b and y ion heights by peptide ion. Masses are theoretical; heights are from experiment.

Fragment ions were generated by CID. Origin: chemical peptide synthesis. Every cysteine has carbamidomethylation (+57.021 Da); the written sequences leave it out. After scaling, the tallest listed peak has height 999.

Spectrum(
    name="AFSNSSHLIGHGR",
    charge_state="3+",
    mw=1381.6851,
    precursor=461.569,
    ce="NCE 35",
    mz=[582.797,539.305,219.113,426.221,656.331,438.744,482.260,306.145,326.698,395.228],
    intensity=[999,90,80,50,40,30,30,10,10,10],
    label=["y11++","y5","b2","y4","y12++","y8++","y9++","b3","y6++","y7++"]
)

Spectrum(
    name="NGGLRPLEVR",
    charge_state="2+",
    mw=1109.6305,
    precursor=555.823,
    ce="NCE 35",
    mz=[837.458,274.187,613.367,936.526,498.278,175.119,708.415,229.093,470.290],
    intensity=[999,659,200,100,80,70,40,30,20],
    label=["b8","y2","y5","b9","b5","y1","b7","b3","y8++"]
)

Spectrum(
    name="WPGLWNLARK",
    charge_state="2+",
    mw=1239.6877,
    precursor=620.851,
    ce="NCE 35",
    mz=[527.811,787.457,547.798,957.563,479.285,601.378,454.245,1054.616,284.139,374.251,487.335,900.541,341.161,1094.589,450.774,640.324,754.367,867.451,938.488,303.214,394.232],
    intensity=[999,380,290,290,230,170,90,80,70,70,70,60,50,50,40,40,30,30,30,20,10],
    label=["y9++","y6","b9++","y8","y8++","y5","b4","y9","b2","y3","y4","y7","b3","b9","y7++","b5","b6","b7","b8","y2","y6++"]
)

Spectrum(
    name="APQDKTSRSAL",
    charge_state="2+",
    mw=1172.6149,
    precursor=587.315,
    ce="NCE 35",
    mz=[551.796,521.767,634.352,762.447,877.474,412.183,486.249,503.270,533.304,540.278,442.733,1005.532,446.272,641.325,297.156,381.727,728.357,884.458,439.241],
    intensity=[999,653,453,413,306,280,253,213,186,146,120,120,40,40,27,27,27,27,13],
    label=["y10++","b10++","y6","y7","y8","b4","b9++","y9++","y5","b5","b8++","y9","y4","b6","b3","y7++","b7","b8","y8++"]
)

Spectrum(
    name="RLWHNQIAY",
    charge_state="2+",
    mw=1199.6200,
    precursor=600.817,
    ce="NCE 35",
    mz=[510.280,474.762,418.220,593.331,835.432,456.272,466.225,707.374,745.363,948.516,253.118,354.190,931.442],
    intensity=[999,649,539,70,60,40,40,40,30,30,20,20,10],
    label=["b8++","b7++","b6++","b4","b6","b3","y7++","b5","y6","b7","y2","b5++","y7"]
)

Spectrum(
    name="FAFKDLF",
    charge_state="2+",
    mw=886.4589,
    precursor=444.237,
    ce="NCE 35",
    mz=[669.361,219.113,722.387,166.086,740.398,366.181,522.292,394.197,361.697,609.303],
    intensity=[999,350,310,140,100,80,70,40,30,20],
    label=["y5","b2","b6","y1","y6","b3","y4","y3","b6++","b5"]
)

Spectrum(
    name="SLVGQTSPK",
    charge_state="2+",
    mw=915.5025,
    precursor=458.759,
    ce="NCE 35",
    mz=[716.394,617.325,358.701,201.123,300.192,331.198,432.245,244.166,560.304,586.320,415.243,673.352,357.213,485.272,770.404],
    intensity=[999,579,470,420,160,90,70,50,40,40,30,30,20,20,10],
    label=["y7","y6","y7++","b2","b3","y3","y4","y2","y5","b6","y8++","b7","b4","b5","b8"]
)